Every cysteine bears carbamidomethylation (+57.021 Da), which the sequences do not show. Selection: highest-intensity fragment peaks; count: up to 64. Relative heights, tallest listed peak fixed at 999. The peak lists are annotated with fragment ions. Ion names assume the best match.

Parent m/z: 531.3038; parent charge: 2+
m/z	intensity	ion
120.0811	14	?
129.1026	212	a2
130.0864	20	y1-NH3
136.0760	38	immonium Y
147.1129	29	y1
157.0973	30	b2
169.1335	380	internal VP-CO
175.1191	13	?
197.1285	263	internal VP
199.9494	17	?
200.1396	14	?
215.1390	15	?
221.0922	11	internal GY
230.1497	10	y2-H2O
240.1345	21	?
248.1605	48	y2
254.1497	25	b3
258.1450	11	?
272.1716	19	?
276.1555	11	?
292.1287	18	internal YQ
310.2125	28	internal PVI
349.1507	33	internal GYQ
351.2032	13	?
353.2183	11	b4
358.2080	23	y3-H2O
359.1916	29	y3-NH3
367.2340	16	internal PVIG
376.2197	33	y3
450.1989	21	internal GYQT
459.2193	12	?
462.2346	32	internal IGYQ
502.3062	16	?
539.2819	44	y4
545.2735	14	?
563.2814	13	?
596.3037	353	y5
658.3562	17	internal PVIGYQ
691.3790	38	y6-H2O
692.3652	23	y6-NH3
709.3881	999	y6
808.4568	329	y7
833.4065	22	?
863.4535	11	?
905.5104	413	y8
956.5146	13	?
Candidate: GVPVIGYQTK (confidence 0.99)
PTMs: none; Molecular formula: C49H80N12O14; Theoretical neutral mass: 1060.5917 Da; Matched intensity: 93%; Backbone bonds with an ion: 8 of 9; Source protein: Pseudouridine-5'-phosphate glycosidase (yeiN, A0A0B7GQT0); Position in protein: 179-188

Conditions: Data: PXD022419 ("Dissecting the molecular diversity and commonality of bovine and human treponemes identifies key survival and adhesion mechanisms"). Experimental condition: organism: Treponema phagedenis; material: cell pellet. The protease used was trypsin. What were the spectra measured on? Q Exactive.